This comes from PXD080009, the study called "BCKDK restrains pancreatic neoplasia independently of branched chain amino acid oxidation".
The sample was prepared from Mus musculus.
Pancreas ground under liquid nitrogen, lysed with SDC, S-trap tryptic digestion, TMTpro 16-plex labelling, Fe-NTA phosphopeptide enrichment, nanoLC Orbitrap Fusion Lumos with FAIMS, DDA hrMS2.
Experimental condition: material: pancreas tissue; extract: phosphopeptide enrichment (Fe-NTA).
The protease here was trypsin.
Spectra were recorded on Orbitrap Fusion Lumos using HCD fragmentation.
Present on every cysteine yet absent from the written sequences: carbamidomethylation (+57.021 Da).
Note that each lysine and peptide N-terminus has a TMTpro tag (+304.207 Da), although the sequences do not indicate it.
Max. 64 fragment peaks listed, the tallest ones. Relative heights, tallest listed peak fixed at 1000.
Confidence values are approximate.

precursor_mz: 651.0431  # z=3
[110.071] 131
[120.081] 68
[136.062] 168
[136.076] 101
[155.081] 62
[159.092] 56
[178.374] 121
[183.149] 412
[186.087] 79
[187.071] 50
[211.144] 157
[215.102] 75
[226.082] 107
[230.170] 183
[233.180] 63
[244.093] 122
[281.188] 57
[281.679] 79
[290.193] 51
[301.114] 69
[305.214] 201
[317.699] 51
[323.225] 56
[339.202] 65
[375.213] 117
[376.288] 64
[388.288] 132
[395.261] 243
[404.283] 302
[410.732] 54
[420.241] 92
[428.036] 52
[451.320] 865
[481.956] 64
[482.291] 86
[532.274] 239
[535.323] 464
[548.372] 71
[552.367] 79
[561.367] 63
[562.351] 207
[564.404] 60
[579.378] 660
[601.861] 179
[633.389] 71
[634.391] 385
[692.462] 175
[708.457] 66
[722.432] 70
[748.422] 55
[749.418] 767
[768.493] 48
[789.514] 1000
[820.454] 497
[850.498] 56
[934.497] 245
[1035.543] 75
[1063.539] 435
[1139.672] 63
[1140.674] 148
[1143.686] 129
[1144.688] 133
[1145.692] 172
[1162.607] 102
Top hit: VMVDANEVPIQK, probability 99%
Mods: only the fixed ones | Formula: C74[13C]14H149N17[15N]4O25S | Cleavages seen: 11 of 11 | Protein's organism: Mus musculus | Order not shown by the fragments: none
Peaks accounted for: y1 451.320 | y2 579.378 | y2²⁺ 290.193 | y3 692.462 | y4 789.514 | y4²⁺ 395.261 | y8²⁺ 601.861 | b1 404.283 | b2 535.323 | b3 634.391 | b4 749.418 | b5 820.454 | b6 934.497 | b7 1063.539 | b8 1162.607 | y2-H2O 561.367 | y2-NH3 562.351 | y2-NH3²⁺ 281.679 | a1 376.288 | a7 1035.543 | internal-PI-CO 183.149 | internal-AN 186.087 | internal-DA 187.071 | internal-PI 211.144 | internal-VD 215.102 | internal-NE-H2O 226.082 | internal-NE 244.093 | internal-DAN 301.114 | internal-PIQ 339.202 | cleaved tag 305.214